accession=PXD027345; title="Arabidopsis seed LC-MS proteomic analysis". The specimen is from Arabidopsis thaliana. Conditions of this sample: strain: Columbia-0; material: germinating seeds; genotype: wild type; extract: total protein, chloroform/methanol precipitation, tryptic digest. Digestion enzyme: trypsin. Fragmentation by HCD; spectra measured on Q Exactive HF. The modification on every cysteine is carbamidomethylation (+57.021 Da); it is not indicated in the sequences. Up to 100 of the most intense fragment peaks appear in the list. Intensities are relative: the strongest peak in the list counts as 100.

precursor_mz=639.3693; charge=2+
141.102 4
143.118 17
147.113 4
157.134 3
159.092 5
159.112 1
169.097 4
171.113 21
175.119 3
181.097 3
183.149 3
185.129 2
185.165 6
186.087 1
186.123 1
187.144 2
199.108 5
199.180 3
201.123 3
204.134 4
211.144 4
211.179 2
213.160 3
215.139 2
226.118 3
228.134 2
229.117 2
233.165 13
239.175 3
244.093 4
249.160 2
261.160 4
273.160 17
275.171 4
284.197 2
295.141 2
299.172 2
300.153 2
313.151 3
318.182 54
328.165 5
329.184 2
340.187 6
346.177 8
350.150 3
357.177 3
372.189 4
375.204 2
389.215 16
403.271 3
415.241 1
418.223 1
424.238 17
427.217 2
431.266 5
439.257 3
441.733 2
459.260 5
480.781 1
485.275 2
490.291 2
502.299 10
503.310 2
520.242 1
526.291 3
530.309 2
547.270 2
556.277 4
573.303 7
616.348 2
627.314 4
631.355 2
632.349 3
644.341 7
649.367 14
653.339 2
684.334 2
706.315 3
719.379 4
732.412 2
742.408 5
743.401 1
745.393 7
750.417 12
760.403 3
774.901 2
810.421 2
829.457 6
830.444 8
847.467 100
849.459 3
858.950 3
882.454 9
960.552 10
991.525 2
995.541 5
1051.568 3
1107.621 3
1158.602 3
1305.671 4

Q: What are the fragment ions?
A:
mz,ion
147.11,y1
204.13,y2
275.17,y3
389.22,y4
502.30,y5
649.37,y6
750.42,y7
847.47,y8
424.24,y8^2
960.55,y9
480.78,y9^2
1107.62,y10
171.11,b2
318.18,b3
431.27,b4
186.12,y2-H2O
372.19,y4-NH3
485.28,y5-NH3
829.46,y8-H2O
830.44,y8-NH3
143.12,a2
403.27,a4
181.10,internal PT-H2O
183.15,internal LP-CO
186.09,internal NA
199.11,internal PT
211.14,internal LP
228.13,internal LN
233.17,internal LF-CO
261.16,internal LF
299.17,internal LNA
328.17,internal PTF-H2O
346.18,internal PTF
375.20,internal FLN
459.26,internal FLPT
573.30,internal PTFLN
644.34,internal PTFLNA

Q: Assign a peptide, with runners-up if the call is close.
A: GLFLPTFLNAGK
Estimated confidence: 0.99

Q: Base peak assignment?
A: Assignment for m/z 847.467: y8, i.e. the last 8 residues (PTFLNAGK), charge 1+.